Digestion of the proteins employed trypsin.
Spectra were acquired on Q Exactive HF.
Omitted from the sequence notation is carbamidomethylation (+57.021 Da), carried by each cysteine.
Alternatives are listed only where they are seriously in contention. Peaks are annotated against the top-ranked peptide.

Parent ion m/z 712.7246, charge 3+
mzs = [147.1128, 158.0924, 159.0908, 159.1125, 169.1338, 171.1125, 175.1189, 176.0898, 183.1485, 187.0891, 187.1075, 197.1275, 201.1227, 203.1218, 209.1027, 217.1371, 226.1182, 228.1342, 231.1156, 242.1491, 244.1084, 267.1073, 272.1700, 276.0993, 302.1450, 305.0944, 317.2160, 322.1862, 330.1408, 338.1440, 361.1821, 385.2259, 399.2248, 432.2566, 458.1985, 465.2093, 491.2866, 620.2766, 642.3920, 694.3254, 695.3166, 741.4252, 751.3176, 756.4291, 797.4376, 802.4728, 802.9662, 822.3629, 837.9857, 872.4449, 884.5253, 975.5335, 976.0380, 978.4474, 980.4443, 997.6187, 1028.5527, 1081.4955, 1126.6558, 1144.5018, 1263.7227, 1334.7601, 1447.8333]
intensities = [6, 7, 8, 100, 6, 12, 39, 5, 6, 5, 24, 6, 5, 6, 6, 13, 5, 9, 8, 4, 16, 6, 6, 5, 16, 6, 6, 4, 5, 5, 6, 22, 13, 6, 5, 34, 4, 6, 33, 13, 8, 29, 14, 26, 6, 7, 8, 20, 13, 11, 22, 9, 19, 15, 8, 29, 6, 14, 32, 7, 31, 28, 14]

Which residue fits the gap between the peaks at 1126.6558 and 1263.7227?
The match is histidine (H): gap 137.0669, residue mass 137.0589.

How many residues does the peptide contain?
The peptide is 21 residues long.

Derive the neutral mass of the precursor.
M = (m/z − 1.00728) × 3 = 2135.152 Da.

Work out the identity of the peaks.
{"a2": 159.1125, "y1": 175.1189, "y6": 642.3920, "y10": 1126.6558, "y11": 1263.7227, "y9": 997.6187, "y12": 1334.7601, "y7": 756.4291, "b2": 187.1075, "y8": 884.5253, "y19++ M+1": 976.0380, "y13": 1447.8333, "y16++": 837.9857, "internal-GI": 171.1125, "y19++": 975.5335, "internal-AGV": 228.1342, "y1-NH3": 158.0924, "y15++": 802.4728, "internal-HE": 267.1073, "y4": 432.2566, "internal-AH": 209.1027, "internal-AHE": 338.1440, "internal-LS": 201.1227, "internal-SGM": 276.0993, "internal-LAH": 322.1862}

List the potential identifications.
#1 SVSGMAGVLAHEIKNPLSGIR: 0.99

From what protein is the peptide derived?
histidine kinase (SAMN04488557_4018, A0A1I7NWE8, Hyphomicrobium facile), residues 149 to 169; number of other genes with the same peptide: 1.

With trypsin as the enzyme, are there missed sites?
After K14; 1 in total.